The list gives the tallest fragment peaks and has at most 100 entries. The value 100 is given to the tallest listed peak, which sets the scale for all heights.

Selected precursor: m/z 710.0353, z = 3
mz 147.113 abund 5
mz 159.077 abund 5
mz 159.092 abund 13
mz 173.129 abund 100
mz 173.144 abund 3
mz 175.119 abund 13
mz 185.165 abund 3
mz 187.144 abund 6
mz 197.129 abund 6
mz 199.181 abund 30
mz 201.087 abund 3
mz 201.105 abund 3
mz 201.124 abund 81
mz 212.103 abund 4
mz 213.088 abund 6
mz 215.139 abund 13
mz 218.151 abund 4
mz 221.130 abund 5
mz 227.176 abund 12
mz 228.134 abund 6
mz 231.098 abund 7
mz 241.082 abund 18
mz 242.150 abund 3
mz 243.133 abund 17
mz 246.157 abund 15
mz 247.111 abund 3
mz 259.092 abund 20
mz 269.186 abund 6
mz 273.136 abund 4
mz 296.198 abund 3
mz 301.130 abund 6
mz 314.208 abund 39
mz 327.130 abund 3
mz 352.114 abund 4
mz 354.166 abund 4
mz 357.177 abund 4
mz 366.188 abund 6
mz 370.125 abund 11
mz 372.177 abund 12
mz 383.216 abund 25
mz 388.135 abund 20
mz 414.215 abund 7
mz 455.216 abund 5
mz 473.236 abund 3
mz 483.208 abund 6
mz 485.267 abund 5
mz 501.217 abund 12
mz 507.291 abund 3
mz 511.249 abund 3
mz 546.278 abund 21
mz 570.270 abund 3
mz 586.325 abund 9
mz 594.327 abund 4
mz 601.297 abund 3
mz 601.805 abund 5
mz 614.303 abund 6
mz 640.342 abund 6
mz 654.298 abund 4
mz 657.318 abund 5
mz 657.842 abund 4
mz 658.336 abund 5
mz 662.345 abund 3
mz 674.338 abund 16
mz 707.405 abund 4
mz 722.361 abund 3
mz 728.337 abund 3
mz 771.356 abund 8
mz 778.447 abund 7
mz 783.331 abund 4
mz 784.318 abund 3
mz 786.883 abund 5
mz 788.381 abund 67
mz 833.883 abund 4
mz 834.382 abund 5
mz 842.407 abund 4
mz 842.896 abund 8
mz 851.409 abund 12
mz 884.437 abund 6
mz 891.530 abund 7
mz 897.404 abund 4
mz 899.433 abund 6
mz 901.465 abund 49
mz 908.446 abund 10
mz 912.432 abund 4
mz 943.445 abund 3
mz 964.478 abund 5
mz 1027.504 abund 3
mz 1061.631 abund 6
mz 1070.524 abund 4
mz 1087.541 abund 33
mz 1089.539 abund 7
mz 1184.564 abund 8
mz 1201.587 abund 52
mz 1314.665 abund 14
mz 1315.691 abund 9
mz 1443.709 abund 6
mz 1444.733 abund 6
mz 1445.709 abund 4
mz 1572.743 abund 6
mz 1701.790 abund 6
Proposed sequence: SLLIEEEINWLNQYHAR
P(correct): 0.99
Also possible: none in contention
Mods: none | Chemical formula: C96H146N26O29 | Calculated monoisotopic mass: 2127.0749 Da | Precursor mass error: +4.3 ppm | Cleavages seen: 15 of 16 | Order not fixed by the main ion series: S1-L2
Ions assigned: 173.129 is a2 | 201.124 is b2 | 788.381 is y6 | 1201.587 is y9 | 901.465 is y7 | 314.208 is b3 | 1087.541 is y8 | 199.181 is internal LL-28 | 383.216 is y3 | 546.278 is y4 | 259.092 is internal EE | 388.135 is internal EEE | 241.082 is internal EE-18 | 243.133 is internal IE | 674.338 is y5 | 246.157 is y2 | 1314.665 is y10 | 175.119 is y1 | 215.139 is internal IE-28 | 159.092 is imm(W) | 501.217 is internal IEEE | 372.177 is internal IEE | 227.176 is internal LL | 851.409 is y13(2+) | 370.125 is internal EEE-18 | 1184.564 is y9-17 | 842.896 is y13-17(2+) | 771.356 is y6-17 | 231.098 is internal EE-28 | 414.215 is internal INW | 884.437 is y7-17 | 228.134 is internal IN | 1443.709 is y11 | 301.130 is internal NW | 1572.743 is y12 | 899.433 is y14-17(2+) | 366.188 is y3-17 | 1701.790 is y13 | 786.883 is y12(2+) | 964.478 is y15(2+) | 657.318 is y5-17 | 357.177 is internal EIN | 354.166 is internal IEE-18 | 273.136 is internal NW-28 | 1070.524 is y8-17 | 842.407 is y13-18(2+) | 657.842 is y10(2+) | 722.361 is y11(2+) | 601.297 is y9(2+) | 296.198 is b3-18

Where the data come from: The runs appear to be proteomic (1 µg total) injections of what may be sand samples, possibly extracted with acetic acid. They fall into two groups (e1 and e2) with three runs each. Digestion: trypsin. For these spectra the fragmentation method was HCD.